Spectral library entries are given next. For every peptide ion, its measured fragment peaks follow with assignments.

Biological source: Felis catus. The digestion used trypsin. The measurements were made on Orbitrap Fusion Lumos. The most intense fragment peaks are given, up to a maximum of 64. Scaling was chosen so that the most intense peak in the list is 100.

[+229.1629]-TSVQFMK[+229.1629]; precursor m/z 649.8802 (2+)
picco 100.694: 2
picco 104.812: 2
picco 110.071: 12
picco 110.949: 3
picco 120.081: 7 immonium F
picco 144.709: 3
picco 152.213: 3
picco 166.656: 3
picco 173.149: 11
picco 176.159: 3
picco 178.238: 13
picco 186.153: 5
picco 200.100: 3
picco 217.040: 3
picco 230.170: 67 whole tag
picco 283.057: 3
picco 302.240: 4
picco 303.223: 7 a1
picco 331.218: 20 b1
picco 358.229: 7
picco 376.276: 46 y1
picco 418.250: 30 b2
picco 489.323: 8 a3
picco 489.360: 9
picco 490.541: 4
picco 499.307: 6 b3-18
picco 507.274: 5
picco 507.316: 21 y2
picco 517.319: 20 b3
picco 578.363: 3
picco 590.402: 5
picco 617.835: 4
picco 627.867: 13
picco 634.878: 4
picco 640.876: 18 precursor-18^2
picco 641.370: 10 precursor-17^2
picco 645.377: 29 b4
picco 654.385: 33 y3
picco 703.491: 4
picco 764.449: 7 a5
picco 765.419: 6 y4-17
picco 782.444: 35 y4
picco 792.445: 30 b5
picco 881.420: 5
picco 881.512: 16 y5
picco 889.444: 5
picco 895.499: 6
picco 896.024: 5
picco 907.447: 7
picco 923.486: 19 b6
picco 941.504: 10
picco 968.545: 27 y6
picco 992.027: 4
picco 1069.590: 23
picco 1125.626: 5
picco 1126.611: 9
picco 1140.628: 44
picco 1143.638: 100
picco 1143.775: 7
Probability: 0.99

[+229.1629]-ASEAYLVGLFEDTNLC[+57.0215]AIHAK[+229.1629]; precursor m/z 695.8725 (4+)
picco 110.071: 2 immonium H
picco 120.080: 17 immonium F
picco 136.075: 21 immonium Y
picco 157.097: 2 VG internal
picco 185.164: 2
picco 230.169: 6 whole tag
picco 233.164: 3
picco 249.122: 5 FE-28 internal
picco 270.181: 3 LVG internal
picco 277.117: 7 FE internal
picco 292.689: 6 y3^2
picco 301.207: 2 b1
picco 328.113: 2
picco 331.123: 3 DTN internal
picco 345.157: 3 LC[+57.0215]A internal
picco 349.231: 2 y4^2
picco 376.275: 24 y1
picco 384.750: 2 y5^2
picco 388.237: 2 b2
picco 392.145: 5 FED internal
picco 432.736: 11
picco 442.155: 2
picco 447.312: 32 y2
picco 464.764: 7 y6^2
picco 510.781: 5
picco 517.281: 10 b3
picco 521.307: 7 y7^2
picco 555.241: 3
picco 560.321: 3 a4
picco 578.328: 5 y8^2
picco 584.370: 53 y3
picco 588.318: 50 b4
picco 628.851: 10 y9^2
picco 677.356: 2 y10-18^2
picco 677.854: 2 y10-17^2
picco 686.365: 17 y10^2
picco 723.385: 11 a5
picco 733.369: 2 b5-18
picco 741.881: 5 y11-18^2
picco 750.381: 3
picco 750.886: 19 y11^2
picco 751.381: 100 b5
picco 758.460: 2
picco 768.492: 15 y5
picco 792.469: 2
picco 815.912: 2 y12-17^2
picco 816.410: 2 y12-17^2 isotope
picco 824.420: 19 y12^2
picco 836.470: 3 a6
picco 863.463: 2
picco 864.464: 63 b6
picco 880.961: 3 y13^2
picco 890.531: 4
picco 900.964: 2 y14-17^2
picco 909.472: 8 y14^2
picco 911.504: 3
picco 928.521: 22 y6
picco 954.502: 3
picco 963.532: 9 b7
picco 1020.554: 30 b8
picco 1041.605: 6 y7
picco 1133.637: 3 b9
picco 1155.646: 5 y8
picco 1256.695: 3 y9
Probability: 0.99

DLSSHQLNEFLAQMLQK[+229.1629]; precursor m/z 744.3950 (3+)
picco 101.071: 10 immonium Q
picco 102.055: 7 immonium E
picco 110.071: 6 immonium H
picco 120.081: 75 immonium F
picco 133.043: 31
picco 133.855: 7
picco 136.076: 71
picco 139.050: 13
picco 148.926: 6
picco 160.145: 7
picco 171.288: 8
picco 187.925: 7
picco 200.103: 12
picco 207.112: 24
picco 215.049: 12
picco 218.580: 8
picco 226.082: 9
picco 230.170: 45 whole tag
picco 233.129: 36
picco 233.361: 8
picco 240.097: 10
picco 248.181: 11
picco 250.016: 8
picco 258.109: 12
picco 261.123: 12
picco 269.922: 8
picco 330.267: 9
picco 353.092: 58
picco 371.102: 20
picco 375.079: 28
picco 376.276: 100 y1
picco 444.101: 28
picco 462.110: 17
picco 487.309: 14 y2-17
picco 504.336: 57 y2
picco 507.316: 11
picco 523.345: 87
picco 591.168: 22
picco 594.383: 12
picco 617.418: 35 y3
picco 625.299: 10
picco 629.419: 14
picco 651.403: 61
picco 707.011: 10
picco 738.435: 66
picco 741.795: 10
picco 748.462: 26 y4
picco 781.388: 18 b7
picco 796.358: 13
picco 813.425: 11
picco 833.961: 10
picco 866.280: 20
picco 901.500: 16
picco 940.513: 12
picco 958.518: 40 y14^2
picco 1024.469: 42 b9
picco 1105.593: 20
picco 1171.538: 38 b10
picco 1177.354: 10
picco 1334.691: 14
picco 1355.645: 13
picco 1365.698: 15
picco 1446.649: 10
picco 1589.221: 10
Probability: 0.99

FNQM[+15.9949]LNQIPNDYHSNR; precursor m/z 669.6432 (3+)
picco 101.071: 7 immonium Q
picco 110.071: 4 immonium H
picco 120.081: 25 immonium F
picco 132.077: 3
picco 175.119: 5 y1
picco 178.237: 11
picco 212.103: 5 PN internal
picco 217.097: 7
picco 226.082: 4
picco 228.134: 3 LN internal
picco 230.170: 9
picco 243.109: 7 NQ internal
picco 245.092: 5 b2-17
picco 259.075: 4
picco 262.119: 9 b2
picco 301.129: 3 YH internal
picco 327.131: 8 PND internal
picco 350.674: 3
picco 356.193: 6 LNQ internal
picco 359.214: 4
picco 373.150: 3 b3-17
picco 376.194: 12 y3
picco 376.276: 6
picco 382.674: 3
picco 390.145: 3 NQM[+15.9949] internal
picco 390.177: 7 b3
picco 447.314: 3
picco 488.803: 7
picco 493.215: 3 y8-17^2
picco 496.227: 3 y4-17
picco 501.724: 21 y8^2
picco 503.229: 6 NQM[+15.9949]L internal
picco 513.254: 10 y4
picco 520.187: 5 b4-17
picco 537.213: 5 b4
picco 584.370: 3
picco 627.250: 4 PNDYH internal
picco 634.690: 5
picco 637.881: 6
picco 650.297: 3 b5
picco 663.705: 7
picco 676.317: 27 y5
picco 712.378: 11
picco 766.910: 5
picco 780.908: 7
picco 791.345: 8 y6
picco 824.960: 8
picco 831.443: 4
picco 845.357: 3
picco 875.373: 3 b7-17
picco 889.484: 5
picco 892.393: 3 b7
picco 905.384: 10 y7
picco 916.356: 4
picco 924.993: 8
picco 925.496: 10
picco 927.001: 23
picco 976.596: 4
picco 984.426: 4 y8-18
picco 985.413: 11 y8-17
picco 1002.439: 100 y8
picco 1092.475: 3
picco 1105.636: 3
picco 1115.522: 6 y9
Probability: 0.99

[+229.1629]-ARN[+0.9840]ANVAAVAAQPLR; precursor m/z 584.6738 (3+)
picco 110.071: 8
picco 171.113: 3 VA internal
picco 175.119: 16 y1
picco 178.235: 4
picco 183.149: 4 PL-28 internal
picco 211.144: 4 PL internal
picco 229.157: 11 b2^2
picco 230.170: 13 whole tag
picco 238.163: 44
picco 250.679: 37
picco 286.671: 100 b3^2
picco 343.174: 5 RN[+0.9840]A internal
picco 365.213: 4
picco 368.229: 17 y3-17
picco 370.698: 3 b5-17^2
picco 376.275: 9
picco 379.211: 24 b5^2
picco 385.255: 12 y3
picco 406.235: 3
picco 411.163: 3
picco 414.748: 33
picco 420.232: 5 b6-17^2
picco 428.745: 12 b6^2
picco 450.267: 11
picco 464.263: 36 b7^2
picco 472.200: 5
picco 475.319: 4
picco 485.785: 7
picco 499.782: 37 b8^2
picco 500.711: 5
picco 513.314: 6 y4
picco 535.319: 5
picco 548.359: 4
picco 549.316: 27 b9^2
picco 552.831: 16
picco 555.308: 4 b3-17
picco 572.335: 5 b3
picco 578.999: 5 precursor-17^3
picco 620.353: 14 b11^2
picco 626.343: 3 b4-17
picco 628.865: 5
picco 653.379: 4
picco 655.388: 41 y6
picco 684.381: 9 b12^2
picco 739.420: 4
picco 740.386: 11 b5-17
picco 754.456: 20 y7
picco 757.416: 6 b5
picco 758.496: 8
picco 797.940: 5
picco 799.447: 11
picco 825.492: 33 y8
picco 828.487: 5 a6
picco 856.482: 4 b6
picco 896.529: 23 y9
picco 927.520: 5 b7
picco 970.558: 5 a8
picco 981.532: 3 b8-17
picco 995.599: 6 y10
picco 998.556: 12 b8
picco 1012.581: 5
picco 1180.677: 56 y12
picco 1249.700: 8
picco 1277.688: 5
Probability: 0.99